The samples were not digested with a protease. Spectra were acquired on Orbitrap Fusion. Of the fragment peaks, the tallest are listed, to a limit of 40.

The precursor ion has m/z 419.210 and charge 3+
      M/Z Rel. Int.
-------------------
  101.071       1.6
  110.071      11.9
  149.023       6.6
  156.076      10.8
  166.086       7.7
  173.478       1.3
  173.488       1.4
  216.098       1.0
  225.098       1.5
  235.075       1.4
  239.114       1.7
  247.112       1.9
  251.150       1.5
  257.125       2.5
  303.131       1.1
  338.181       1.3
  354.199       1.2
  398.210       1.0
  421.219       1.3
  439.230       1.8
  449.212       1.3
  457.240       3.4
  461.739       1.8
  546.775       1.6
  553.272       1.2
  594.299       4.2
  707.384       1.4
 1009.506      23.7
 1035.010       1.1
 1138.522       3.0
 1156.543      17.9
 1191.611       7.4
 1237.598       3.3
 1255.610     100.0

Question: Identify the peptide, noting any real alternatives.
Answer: VM(ox)SSQLHSLTH
Estimated confidence: 0.99

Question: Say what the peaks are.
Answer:
| m/z | ion |
|---|---|
| 156.076 | y1 |
| 257.125 | y2 |
| 457.240 | y4 |
| 594.299 | y5 |
| 707.384 | y6 |
| 354.199 | y6^2 |
| 461.739 | y8^2 |
| 1009.506 | y9 |
| 1156.543 | y10 |
| 247.112 | b2 |
| 239.114 | y2-H2O |
| 439.230 | y4-H2O |
| 1138.522 | y10-H2O |
| 1255.610 | precursor |
| 303.131 | int. SSQ |
| 338.181 | int. LHS |
| 101.071 | Q immonium |
| 110.071 | H immonium |